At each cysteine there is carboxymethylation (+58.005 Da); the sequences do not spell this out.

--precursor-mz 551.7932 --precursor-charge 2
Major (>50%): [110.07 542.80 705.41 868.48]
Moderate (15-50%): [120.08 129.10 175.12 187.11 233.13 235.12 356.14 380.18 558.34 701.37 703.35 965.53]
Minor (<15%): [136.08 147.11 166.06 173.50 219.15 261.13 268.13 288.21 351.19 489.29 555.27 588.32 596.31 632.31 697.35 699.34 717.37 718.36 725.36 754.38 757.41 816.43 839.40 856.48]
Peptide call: HPYFGAVVGR
Reliability: secure
Calculated mass: 1101.5720 Da; Error: -0.1 ppm; Matched intensity: 64%; Bond coverage: 5 of 9; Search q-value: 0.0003; Measured neutral mass: 1101.572 Da
Explained peaks:
110.07,Imm-H
120.08,Imm-F
136.08,Imm-Y
175.12,y1
233.13,PY-CO internal
235.12,b2
261.13,PY internal
380.18,b3-H2O
542.80,parent-H2O^2
558.34,y6
705.41,y7
754.38,b7-H2O
868.48,y8
965.53,y9

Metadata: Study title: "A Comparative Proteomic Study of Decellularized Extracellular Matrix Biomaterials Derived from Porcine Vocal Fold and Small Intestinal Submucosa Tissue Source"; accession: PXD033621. organism=Sus scrofa. The study compares the proteomes of decellularized extracellular matrix (dECM) biomaterials from two porcine tissue sources. Native vocal fold tissue, vocal fold dECM, and a commercial small intestinal submucosa dECM were each analysed in six runs. Sample conditions: material: small intestinal submucosa; treatment: decellularized (commercial). Proteins were subjected to digestion with trypsin. The instrument in this experiment was Orbitrap Fusion.